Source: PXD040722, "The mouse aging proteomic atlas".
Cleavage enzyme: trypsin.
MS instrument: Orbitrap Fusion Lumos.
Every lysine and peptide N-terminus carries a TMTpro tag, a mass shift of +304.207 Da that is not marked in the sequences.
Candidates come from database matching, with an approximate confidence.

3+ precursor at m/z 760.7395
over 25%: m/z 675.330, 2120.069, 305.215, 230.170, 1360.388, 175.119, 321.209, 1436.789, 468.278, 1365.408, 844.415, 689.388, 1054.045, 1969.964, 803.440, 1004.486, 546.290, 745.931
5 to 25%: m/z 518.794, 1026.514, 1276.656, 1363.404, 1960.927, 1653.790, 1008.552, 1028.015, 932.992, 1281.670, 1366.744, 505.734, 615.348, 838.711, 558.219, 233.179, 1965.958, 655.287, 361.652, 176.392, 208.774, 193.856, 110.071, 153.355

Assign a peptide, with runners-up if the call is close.
1. YFNDKTIDEELER: 0.99

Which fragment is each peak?
y5 675.330
cleaved tag 305.215
y1 175.119
y9 1436.789
b1 468.278
b4 844.415
b6^2+ 689.388
b8^2+ 803.440
y8 1004.486
y4 546.290
b7^2+ 745.931
b2 615.348

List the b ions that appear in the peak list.
b1, b2, b4, b6, b7 and b8.

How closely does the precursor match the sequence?
Calc. m/z 760.7383, error +1.6 ppm.

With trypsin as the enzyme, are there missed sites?
The chain stayed uncut after K5, which makes 1.

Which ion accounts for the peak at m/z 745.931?
m/z 745.931 is due to b7^2+, that is, the first 7 residues (YFNDKTI), charge 2+.